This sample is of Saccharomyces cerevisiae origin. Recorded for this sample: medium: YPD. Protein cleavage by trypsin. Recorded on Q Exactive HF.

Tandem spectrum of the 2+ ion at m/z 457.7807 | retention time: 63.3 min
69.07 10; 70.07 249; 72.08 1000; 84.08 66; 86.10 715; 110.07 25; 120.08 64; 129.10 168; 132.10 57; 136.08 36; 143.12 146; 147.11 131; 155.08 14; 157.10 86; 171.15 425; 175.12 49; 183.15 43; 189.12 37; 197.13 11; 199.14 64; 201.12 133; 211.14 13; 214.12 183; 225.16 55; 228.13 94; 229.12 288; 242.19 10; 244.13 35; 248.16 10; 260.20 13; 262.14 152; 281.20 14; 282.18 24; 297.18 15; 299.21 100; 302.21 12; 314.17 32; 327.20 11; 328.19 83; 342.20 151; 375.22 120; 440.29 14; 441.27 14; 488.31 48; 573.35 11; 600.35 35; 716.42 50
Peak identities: 147.11 [y1]; 262.14 [y2]; 375.22 [y3]; 488.31 [y4]; 716.42 [y6]; 199.14 [b2]; 314.17 [b3]; 129.10 [y1-H2O]; 244.13 [y2-H2O]; 171.15 [a2]; 201.12 [internal DL-CO]; 229.12 [internal DL]; 328.19 [internal VDL]; 342.20 [internal DLL]; 441.27 [internal VDLL]; 72.08 [immonium V]; 84.08 [immonium K-NH3]; 86.10 [immonium L/I]
Putative IDs:
  VVDLLLDK, 0.99
Elemental formula: C42H75N9O13
Calculated mass: 913.5484 Da
Precursor error: -1.7 ppm
Bonds covered: 6 of 7
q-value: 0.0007
Protein match: Aminopeptidase 2, mitochondrial (APE2, P32454)
Species: Saccharomyces cerevisiae